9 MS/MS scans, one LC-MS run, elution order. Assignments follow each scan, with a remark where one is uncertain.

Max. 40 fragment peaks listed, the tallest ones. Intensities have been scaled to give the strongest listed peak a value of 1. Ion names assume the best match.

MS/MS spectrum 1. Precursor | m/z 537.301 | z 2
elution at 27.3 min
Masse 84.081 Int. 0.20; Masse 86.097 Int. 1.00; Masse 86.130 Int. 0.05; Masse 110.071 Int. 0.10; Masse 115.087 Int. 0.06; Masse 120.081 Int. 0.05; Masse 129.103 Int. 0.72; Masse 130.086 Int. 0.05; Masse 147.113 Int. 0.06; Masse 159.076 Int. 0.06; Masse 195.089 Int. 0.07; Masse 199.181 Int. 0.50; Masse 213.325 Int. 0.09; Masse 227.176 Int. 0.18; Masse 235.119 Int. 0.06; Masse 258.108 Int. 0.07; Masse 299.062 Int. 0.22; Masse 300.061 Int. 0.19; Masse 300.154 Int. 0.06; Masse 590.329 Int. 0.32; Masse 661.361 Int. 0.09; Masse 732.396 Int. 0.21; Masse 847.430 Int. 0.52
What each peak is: 590.329 y6+, 661.361 y7+, 732.396 y8+, 847.430 y9+, 227.176 b2+, 199.181 a2+, 159.076 internal GT, 258.108 internal DAA, 300.154 internal LDA, 86.097 L/I immonium
Likeliest peptide: LLDAAGGTTVR
ID confidence: 0.90
Lower-ranked matches: none
Modifications: none; Bonds covered: 4 of 10; Stretches of unproven order: G6-R11

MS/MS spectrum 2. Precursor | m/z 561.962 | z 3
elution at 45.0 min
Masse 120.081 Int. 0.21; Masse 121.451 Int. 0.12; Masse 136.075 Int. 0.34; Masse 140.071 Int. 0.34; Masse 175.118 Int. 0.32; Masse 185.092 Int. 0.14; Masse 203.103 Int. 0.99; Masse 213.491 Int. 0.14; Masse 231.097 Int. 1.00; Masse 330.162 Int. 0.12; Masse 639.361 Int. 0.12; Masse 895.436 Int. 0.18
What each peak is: 175.118 y1+, 639.361 y5+, 231.097 b2+, 330.162 b3+, 895.436 y8-NH3+, 203.103 a2+
Likeliest peptide: TEVTDLISGEPPNRR
ID confidence: 0.90
Lower-ranked matches: none
Modifications: none; Bonds covered: 4 of 14; Stretches of unproven order: T1-E2, T4-E10, P11-R14

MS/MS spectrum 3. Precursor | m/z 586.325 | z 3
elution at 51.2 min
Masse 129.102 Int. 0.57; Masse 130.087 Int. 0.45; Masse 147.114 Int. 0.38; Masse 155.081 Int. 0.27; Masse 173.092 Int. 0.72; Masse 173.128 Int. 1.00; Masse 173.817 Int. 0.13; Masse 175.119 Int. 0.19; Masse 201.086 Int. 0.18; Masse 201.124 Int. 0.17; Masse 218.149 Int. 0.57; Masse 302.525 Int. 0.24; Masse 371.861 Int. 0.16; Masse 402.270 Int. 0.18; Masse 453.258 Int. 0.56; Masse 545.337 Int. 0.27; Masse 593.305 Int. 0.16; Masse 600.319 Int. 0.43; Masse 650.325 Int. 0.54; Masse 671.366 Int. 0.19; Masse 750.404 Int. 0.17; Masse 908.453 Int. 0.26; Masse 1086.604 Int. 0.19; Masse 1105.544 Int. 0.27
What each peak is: 147.114 y1+, 218.149 y2+, 402.270 y4+, 1086.604 y10+, 453.258 b4+, 600.319 b5+, 671.366 b6+, 1105.544 b10+, 129.102 y1-H2O+, 130.087 y1-NH3+, 201.124 y2-NH3+, 173.092 internal EA-CO, 201.086 internal EA
Likeliest peptide: RAPQFASFEAHIALAK
ID confidence: 0.90
Lower-ranked matches: none
Modifications: none; Bonds covered: 7 of 15; Stretches of unproven order: R1-Q4, S7-A10, H11-I12, A13-L14

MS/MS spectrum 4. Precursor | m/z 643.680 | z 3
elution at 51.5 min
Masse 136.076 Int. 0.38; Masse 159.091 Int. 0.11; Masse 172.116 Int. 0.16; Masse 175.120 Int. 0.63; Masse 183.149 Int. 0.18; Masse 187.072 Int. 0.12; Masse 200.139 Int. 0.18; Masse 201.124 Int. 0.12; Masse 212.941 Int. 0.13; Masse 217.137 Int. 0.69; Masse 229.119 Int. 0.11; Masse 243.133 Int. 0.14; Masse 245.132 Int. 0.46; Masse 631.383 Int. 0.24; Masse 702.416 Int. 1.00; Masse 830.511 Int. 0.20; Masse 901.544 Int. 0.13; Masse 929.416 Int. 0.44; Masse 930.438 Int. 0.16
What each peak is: 175.120 y1+, 631.383 y5+, 702.416 y6+, 830.511 y7+, 901.544 y8+, 200.139 b2+, 929.416 b9+, 187.072 internal AD, 243.133 internal LE
Likeliest peptide: KALEEADGDVAKATEILR
ID confidence: 0.90
Lower-ranked matches: none
Modifications: none; Bonds covered: 7 of 17; Stretches of unproven order: K1-A2, L3-D9, T14-L17

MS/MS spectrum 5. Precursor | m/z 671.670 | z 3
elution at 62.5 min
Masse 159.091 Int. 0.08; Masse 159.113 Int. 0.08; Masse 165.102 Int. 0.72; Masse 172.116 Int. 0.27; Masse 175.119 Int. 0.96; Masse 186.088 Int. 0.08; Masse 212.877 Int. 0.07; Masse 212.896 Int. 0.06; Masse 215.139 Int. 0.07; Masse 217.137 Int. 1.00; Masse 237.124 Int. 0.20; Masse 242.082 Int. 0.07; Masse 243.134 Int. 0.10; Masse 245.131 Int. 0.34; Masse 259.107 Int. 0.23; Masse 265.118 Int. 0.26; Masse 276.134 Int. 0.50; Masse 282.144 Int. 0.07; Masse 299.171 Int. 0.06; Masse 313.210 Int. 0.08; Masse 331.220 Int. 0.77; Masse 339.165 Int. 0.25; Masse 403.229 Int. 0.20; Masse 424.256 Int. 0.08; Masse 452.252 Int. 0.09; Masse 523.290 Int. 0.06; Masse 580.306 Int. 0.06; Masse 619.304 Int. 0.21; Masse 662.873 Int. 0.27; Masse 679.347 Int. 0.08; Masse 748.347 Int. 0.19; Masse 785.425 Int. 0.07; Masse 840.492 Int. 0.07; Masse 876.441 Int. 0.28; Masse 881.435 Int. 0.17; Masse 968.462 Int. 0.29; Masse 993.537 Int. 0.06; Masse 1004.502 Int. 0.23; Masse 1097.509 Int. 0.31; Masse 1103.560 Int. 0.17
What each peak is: 175.119 y1+, 403.229 y3+, 619.304 y5+, 748.347 y6+, 876.441 y7+, 1004.502 y8+, 1103.560 y9+, 276.134 b2+, 259.107 b2-NH3+
Likeliest peptide: FQTYLEQVQKETDIDR
ID confidence: 0.99
Lower-ranked matches: none
Modifications: none; Bonds covered: 8 of 15; Stretches of unproven order: F1-Q2, T3-Q7, T12-D13, I14-D15

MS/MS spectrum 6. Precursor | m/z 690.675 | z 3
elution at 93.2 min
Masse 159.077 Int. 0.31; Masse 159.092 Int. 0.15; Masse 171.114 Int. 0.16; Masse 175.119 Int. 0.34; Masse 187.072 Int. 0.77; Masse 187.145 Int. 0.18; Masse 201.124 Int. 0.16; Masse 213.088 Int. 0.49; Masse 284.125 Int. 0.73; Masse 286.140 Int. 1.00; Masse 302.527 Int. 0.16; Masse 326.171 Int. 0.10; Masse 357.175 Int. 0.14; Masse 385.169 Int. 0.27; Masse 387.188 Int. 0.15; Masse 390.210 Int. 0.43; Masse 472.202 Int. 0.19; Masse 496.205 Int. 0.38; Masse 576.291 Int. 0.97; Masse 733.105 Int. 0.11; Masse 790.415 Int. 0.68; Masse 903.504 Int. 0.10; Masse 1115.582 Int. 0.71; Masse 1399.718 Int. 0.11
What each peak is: 175.119 y1+, 390.210 y3+, 576.291 y4+, 790.415 y6+, 903.504 y7+, 1115.582 y9+, 187.072 b2+, 286.140 b3+, 357.175 b4+, 472.202 b5+, 159.077 a2+, 171.114 internal AV, 201.124 internal VT, 213.088 internal DP, 284.125 internal PAD, 326.171 internal PDI, 385.169 internal TPAD, 387.188 internal ADVT, 496.205 internal PADPD, 159.092 W immonium
Likeliest peptide: DAVADVTPADPDITLWTNR
ID confidence: 0.99
Lower-ranked matches: none
Modifications: none; Bonds covered: 10 of 18; Stretches of unproven order: D1-A2, V6-D10, P11-D12, T14-L15, T17-N18

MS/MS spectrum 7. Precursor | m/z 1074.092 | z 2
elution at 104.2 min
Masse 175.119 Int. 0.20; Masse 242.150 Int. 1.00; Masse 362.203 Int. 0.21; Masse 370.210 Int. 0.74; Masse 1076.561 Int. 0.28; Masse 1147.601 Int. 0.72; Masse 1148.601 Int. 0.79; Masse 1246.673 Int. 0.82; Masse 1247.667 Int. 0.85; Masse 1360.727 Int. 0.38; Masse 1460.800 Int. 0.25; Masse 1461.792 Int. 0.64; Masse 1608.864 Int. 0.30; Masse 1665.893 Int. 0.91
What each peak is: 175.119 y1+, 1076.561 y10+, 1147.601 y11+, 1246.673 y12+, 1460.800 y14+, 242.150 b2+, 370.210 b3+, 1148.601 y11+ iso1, 1247.667 y12+ iso1
Likeliest peptide: LQQLGFTIVATEGTAEILSR
ID confidence: 0.90
Lower-ranked matches: none
Modifications: none; Bonds covered: 7 of 19; Stretches of unproven order: L1-Q2, L4-F6, T7-I8, T11-S19

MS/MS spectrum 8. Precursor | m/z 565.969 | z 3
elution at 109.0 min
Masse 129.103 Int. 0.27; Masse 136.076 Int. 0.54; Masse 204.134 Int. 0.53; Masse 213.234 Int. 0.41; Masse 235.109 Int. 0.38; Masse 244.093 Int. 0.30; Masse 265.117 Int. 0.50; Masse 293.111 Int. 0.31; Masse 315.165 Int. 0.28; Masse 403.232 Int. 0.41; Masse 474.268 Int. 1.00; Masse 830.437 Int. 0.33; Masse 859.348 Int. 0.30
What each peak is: 204.134 y2+, 403.232 y4+, 474.268 y5+, 830.437 y8+, 293.111 b2+, 129.103 y1-H2O+, 315.165 y3-NH3+, 265.117 a2+, 235.109 internal YA, 244.093 internal NE, 136.076 Y immonium
Likeliest peptide: YEIYAIINELAAQGK
ID confidence: 0.90
Lower-ranked matches: none
Modifications: none; Bonds covered: 5 of 14; Stretches of unproven order: Y1-E2, I3-I7, N8-L10, A12-Q13, G14-K15

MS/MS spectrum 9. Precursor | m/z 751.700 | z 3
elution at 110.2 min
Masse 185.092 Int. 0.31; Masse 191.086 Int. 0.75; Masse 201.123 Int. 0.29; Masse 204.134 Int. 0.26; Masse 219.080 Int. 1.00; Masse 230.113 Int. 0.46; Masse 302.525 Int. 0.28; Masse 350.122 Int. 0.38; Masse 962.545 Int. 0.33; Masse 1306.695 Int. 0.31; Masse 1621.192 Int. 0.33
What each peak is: 204.134 y2+, 1306.695 y11+, 219.080 b2+, 350.122 b3+, 191.086 a2+
Likeliest peptide: M(ox)AMAQLDAVLQDLRDYAQGK
ID confidence: 0.60
Lower-ranked matches: something else, probability 0.40

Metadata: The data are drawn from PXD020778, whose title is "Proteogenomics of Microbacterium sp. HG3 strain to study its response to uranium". Sample species: Microbacterium sp. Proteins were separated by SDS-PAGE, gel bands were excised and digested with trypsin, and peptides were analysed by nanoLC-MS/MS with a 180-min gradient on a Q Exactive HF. Sample conditions: strain: HG3. Protein cleavage by trypsin. Acquisition was done on Q Exactive HF.